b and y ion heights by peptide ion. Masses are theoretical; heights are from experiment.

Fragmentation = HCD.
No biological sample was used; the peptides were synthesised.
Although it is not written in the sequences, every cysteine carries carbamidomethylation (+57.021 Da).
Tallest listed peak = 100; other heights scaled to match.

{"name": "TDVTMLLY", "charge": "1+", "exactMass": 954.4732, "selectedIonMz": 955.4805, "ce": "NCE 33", "productMz": [182.081, 217.082, 295.165, 316.150, 417.198, 548.238, 661.323, 774.407], "y": [9, 47, 28, 92, 100, 89, 56, 11], "annotation": ["y1", "b2", "y2", "b3", "b4", "b5", "b6", "b7"]}

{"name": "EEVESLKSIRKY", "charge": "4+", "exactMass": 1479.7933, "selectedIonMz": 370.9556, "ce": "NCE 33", "productMz": [182.081, 259.092, 290.184, 303.196, 310.176, 332.206, 333.700, 397.748, 408.243, 454.290, 466.277, 497.806, 562.327, 579.361, 611.861, 650.367, 666.393, 676.383, 794.488, 907.572], "y": [8, 2, 1, 1, 6, 12, 17, 43, 4, 17, 15, 46, 46, 19, 2, 3, 100, 3, 35, 3], "annotation": ["y1", "b2", "y4++", "y7+++", "y2", "y8+++", "y5++", "y6++", "y10+++", "y7++", "y3", "y8++", "y9++", "y4", "y10++", "b11++", "y5", "y11++", "y6", "y7"]}

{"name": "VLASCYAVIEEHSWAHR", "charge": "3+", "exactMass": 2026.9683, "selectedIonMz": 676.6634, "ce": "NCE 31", "productMz": [175.119, 213.160, 284.197, 312.178, 383.215, 397.196, 526.239, 569.294, 582.781, 632.315, 656.326, 667.834, 694.323, 749.365, 765.360, 793.385, 829.381, 872.897, 908.415, 922.428, 964.957, 1051.470, 1164.554, 1263.623, 1334.660, 1497.723], "y": [16, 77, 12, 7, 14, 8, 7, 12, 18, 24, 27, 36, 2, 42, 5, 29, 28, 51, 100, 30, 17, 44, 53, 20, 16, 5], "annotation": ["y1", "b2", "b3", "y2", "y3", "y6++", "y8++", "y4", "y9++", "y10++", "y5", "y11++", "b6", "y12++", "b7", "y6", "y13++", "y14++", "y15++", "y7", "y16++", "y8", "y9", "y10", "y11", "y12"]}

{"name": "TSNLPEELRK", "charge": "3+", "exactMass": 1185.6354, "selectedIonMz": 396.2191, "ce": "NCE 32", "productMz": [147.113, 189.087, 208.653, 273.174, 303.130, 303.214, 337.695, 386.222, 416.214, 416.298, 442.764, 543.301, 545.341, 674.383, 771.436, 884.520], "y": [4, 12, 2, 1, 5, 4, 1, 78, 2, 20, 8, 2, 26, 30, 100, 4], "annotation": ["y1", "b2", "y3++", "y4++", "b3", "y2", "y5++", "y6++", "b4", "y3", "y7++", "y9++", "y4", "y5", "y6", "y7"]}

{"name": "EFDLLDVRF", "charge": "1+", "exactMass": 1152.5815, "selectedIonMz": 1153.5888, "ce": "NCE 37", "productMz": [277.118, 322.187, 392.145, 421.256, 505.229, 536.283, 618.313, 649.367, 733.340, 762.451, 877.478, 988.510, 1024.546], "y": [3, 9, 35, 100, 7, 3, 2, 1, 2, 21, 3, 5, 2], "annotation": ["b2", "y2", "b3", "y3", "b4", "y4", "b5", "y5", "b6", "y6", "y7", "b8", "y8"]}

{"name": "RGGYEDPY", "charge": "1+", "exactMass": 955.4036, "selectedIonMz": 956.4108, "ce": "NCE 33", "productMz": [279.134, 563.257, 678.284], "y": [2, 6, 100], "annotation": ["y2", "b5", "b6"]}

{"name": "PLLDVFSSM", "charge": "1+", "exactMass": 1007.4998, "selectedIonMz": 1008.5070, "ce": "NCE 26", "productMz": [211.144, 324.228, 439.255, 471.191, 538.324, 685.392, 772.424, 859.456], "y": [19, 19, 89, 8, 100, 72, 39, 21], "annotation": ["b2", "b3", "b4", "y4", "b5", "b6", "b7", "b8"]}

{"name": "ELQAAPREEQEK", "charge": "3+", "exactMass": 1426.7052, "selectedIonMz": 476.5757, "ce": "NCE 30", "productMz": [147.113, 243.134, 276.155, 404.214, 409.704, 458.230, 493.749, 529.267, 533.257, 593.297, 649.839, 662.299, 915.453, 986.490, 1057.527], "y": [12, 3, 4, 2, 3, 50, 54, 100, 2, 44, 4, 2, 8, 3, 2], "annotation": ["y1", "b2", "y2", "y3", "y6++", "y7++", "y8++", "y9++", "y4", "y10++", "y11++", "y5", "y7", "y8", "y9"]}

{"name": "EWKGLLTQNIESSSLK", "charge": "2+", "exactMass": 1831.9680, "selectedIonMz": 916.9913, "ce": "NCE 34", "productMz": [147.113, 260.197, 316.129, 347.229, 434.261, 439.235, 444.224, 501.246, 521.293, 592.327, 610.330, 614.330, 650.336, 727.414, 759.430, 763.420, 828.461, 852.470, 877.463, 956.520, 1005.521, 1070.563, 1106.569, 1183.647, 1219.653, 1332.737, 1389.758, 1517.853], "y": [47, 24, 18, 29, 32, 4, 10, 43, 74, 4, 5, 28, 62, 17, 50, 32, 5, 12, 46, 4, 29, 17, 100, 7, 77, 19, 90, 17], "annotation": ["y1", "y2", "b2", "y3", "y4", "y8++", "b3", "b4", "y5", "b10++", "y11++", "b5", "y6", "b6", "y14++", "y7", "b7", "y15++", "y8", "b8", "y9", "b9", "y10", "b10", "y11", "y12", "y13", "y14"]}

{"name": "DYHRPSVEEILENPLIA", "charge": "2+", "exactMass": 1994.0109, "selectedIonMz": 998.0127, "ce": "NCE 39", "productMz": [203.139, 413.276, 416.156, 492.730, 557.252, 572.258, 613.794, 670.336, 734.857, 756.342, 791.878, 855.411, 984.453, 1113.496, 1226.580, 1339.664, 1468.707], "y": [7, 4, 7, 12, 100, 16, 47, 11, 13, 2, 6, 5, 9, 38, 16, 4, 4], "annotation": ["y2", "y4", "b3", "b8++", "b9++", "b4", "b10++", "b11++", "b12++", "b6", "b13++", "b7", "b8", "b9", "b10", "b11", "b12"]}

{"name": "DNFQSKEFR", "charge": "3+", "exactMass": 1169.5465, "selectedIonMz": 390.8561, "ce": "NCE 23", "productMz": [175.119, 230.077, 290.166, 322.187, 333.682, 377.146, 397.711, 451.230, 471.246, 528.267, 579.325, 666.357, 794.416], "y": [13, 15, 7, 25, 47, 4, 18, 26, 100, 20, 2, 17, 2], "annotation": ["y1", "b2", "y4++", "y2", "y5++", "b3", "y6++", "y3", "y7++", "y8++", "y4", "y5", "y6"]}

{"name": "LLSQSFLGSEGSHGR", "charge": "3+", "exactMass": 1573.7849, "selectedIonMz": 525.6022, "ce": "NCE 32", "productMz": [175.119, 185.103, 227.175, 232.140, 257.130, 314.207, 321.651, 365.167, 369.199, 393.678, 450.220, 456.231, 513.253, 523.754, 567.270, 631.300, 642.295, 674.816, 729.327, 731.358, 786.349, 899.433, 1046.501, 1133.533], "y": [3, 1, 28, 9, 4, 4, 2, 6, 8, 16, 18, 6, 26, 7, 24, 4, 15, 33, 20, 6, 100, 39, 14, 33], "annotation": ["y1", "y3++", "b2", "y2", "y5++", "b3", "y6++", "y7++", "y3", "y8++", "y9++", "y4", "y5", "y10++", "y11++", "y12++", "y6", "y13++", "y7", "y14++", "y8", "y9", "y10", "y11"]}